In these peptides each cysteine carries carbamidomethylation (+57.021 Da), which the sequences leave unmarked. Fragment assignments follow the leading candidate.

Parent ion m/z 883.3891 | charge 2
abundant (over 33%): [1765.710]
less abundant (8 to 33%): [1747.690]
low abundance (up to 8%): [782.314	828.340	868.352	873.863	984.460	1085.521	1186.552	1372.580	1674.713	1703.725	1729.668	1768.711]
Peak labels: {"782.314": "b7", "984.460": "y8", "1085.521": "y9", "1186.552": "y10"}
Possible peptides:
* YEGTETTPLSDYDFK 60%
* anything else 40%

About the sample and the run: The sample was sourced from Periconia digitata. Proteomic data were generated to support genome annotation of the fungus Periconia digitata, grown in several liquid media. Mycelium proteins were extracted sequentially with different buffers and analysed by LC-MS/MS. Sample conditions: strain: Y3 (CNCM I-4278); material: mycelium. Peptides were produced with trypsin as the protease. Which instrument? timsTOF Pro.